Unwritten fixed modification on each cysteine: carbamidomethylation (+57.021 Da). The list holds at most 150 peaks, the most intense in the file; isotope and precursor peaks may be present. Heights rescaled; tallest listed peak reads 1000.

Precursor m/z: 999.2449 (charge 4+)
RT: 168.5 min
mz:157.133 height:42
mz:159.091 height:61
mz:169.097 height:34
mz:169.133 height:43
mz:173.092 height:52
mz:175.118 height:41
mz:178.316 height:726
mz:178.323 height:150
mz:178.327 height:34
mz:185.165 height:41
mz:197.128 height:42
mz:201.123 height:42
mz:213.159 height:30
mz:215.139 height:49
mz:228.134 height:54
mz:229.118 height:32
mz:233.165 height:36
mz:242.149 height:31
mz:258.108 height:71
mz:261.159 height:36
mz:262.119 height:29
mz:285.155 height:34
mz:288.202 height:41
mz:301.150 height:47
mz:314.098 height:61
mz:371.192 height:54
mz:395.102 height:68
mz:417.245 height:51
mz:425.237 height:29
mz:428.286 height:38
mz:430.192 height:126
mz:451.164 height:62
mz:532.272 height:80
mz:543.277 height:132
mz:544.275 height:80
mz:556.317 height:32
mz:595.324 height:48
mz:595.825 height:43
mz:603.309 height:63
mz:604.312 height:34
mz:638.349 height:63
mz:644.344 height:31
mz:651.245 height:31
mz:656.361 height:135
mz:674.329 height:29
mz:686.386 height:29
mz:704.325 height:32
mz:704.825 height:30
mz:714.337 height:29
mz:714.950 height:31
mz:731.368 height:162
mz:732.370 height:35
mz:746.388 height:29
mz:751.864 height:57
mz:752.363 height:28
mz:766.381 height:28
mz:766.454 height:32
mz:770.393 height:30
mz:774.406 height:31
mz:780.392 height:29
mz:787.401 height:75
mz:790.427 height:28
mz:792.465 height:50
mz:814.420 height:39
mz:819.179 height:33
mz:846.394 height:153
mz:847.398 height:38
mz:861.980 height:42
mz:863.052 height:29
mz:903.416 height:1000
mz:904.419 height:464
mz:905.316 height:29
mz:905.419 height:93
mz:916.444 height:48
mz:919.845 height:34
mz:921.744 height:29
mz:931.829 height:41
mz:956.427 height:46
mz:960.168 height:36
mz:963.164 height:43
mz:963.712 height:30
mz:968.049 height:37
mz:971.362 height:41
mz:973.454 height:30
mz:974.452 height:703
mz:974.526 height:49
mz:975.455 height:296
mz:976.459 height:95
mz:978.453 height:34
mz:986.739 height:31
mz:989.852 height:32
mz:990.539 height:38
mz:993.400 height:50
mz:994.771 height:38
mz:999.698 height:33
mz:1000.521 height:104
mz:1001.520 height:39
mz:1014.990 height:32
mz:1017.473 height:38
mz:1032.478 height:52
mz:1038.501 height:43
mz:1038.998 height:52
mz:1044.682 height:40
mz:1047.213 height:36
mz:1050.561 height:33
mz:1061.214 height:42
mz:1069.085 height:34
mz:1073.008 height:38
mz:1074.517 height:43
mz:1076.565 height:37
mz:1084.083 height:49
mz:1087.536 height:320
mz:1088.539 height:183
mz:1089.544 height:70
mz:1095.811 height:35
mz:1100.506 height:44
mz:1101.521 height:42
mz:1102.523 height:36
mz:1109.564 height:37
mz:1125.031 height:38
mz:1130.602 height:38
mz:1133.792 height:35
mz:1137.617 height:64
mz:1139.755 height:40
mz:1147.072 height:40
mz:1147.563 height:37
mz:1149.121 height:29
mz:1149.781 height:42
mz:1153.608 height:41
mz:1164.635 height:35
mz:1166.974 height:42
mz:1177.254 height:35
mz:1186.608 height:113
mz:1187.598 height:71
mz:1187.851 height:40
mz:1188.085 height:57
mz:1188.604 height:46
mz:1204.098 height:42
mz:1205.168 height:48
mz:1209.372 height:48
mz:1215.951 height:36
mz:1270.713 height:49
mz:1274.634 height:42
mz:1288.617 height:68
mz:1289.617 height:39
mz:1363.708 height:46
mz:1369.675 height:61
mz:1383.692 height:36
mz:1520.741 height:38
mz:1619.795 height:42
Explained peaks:
  175.118 y1
  288.202 y2
  417.245 y3
  532.272 y4
  603.309 y5
  731.368 y6
  846.394 y7
  903.416 y8
  974.452 y9
  1087.536 y10
  1186.608 y11
  1188.085 y22 2+
  1274.634 y34 3+
  173.092 b2
  301.150 b3
  430.192 b4
  543.277 b5
  656.361 b6
  787.401 b7
  916.444 b8
  1520.741 b13
  1619.795 b14
  1147.072 b20 2+
  714.337 y6-NH3
  638.349 b6-H2O
  185.165 internal-LV-CO
  197.128 internal-TL-H2O
  201.123 internal-LD-CO
  213.159 internal-LV
  215.139 internal-TL
  229.118 internal-LD
  242.149 internal-LAG
  258.108 internal-QE
  371.192 internal-QEI
  544.275 b5 M+1
  604.312 y5 M+1
  732.370 y6 M+1
  847.398 y7 M+1
  904.419 y8 M+1
  905.419 y8 M+2
  975.455 y9 M+1
  976.459 y9 M+2
  1088.539 y10 M+1
  1089.544 y10 M+2
Peptide call: TAQEILMEDFQTLVSDTEKLLDDTAVLAGDQADELR
Estimated probability: 0.99
Modified residues: none | Theoretical neutral mass: 3992.9412 Da | Mass error: +2.3 ppm

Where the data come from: Recorded for this sample: organism: Homo sapiens; method: Orbitrap Fusion Lumos, trypsin digest, EThcD. Protein cleavage by trypsin. Fragmentation was carried out by HCD.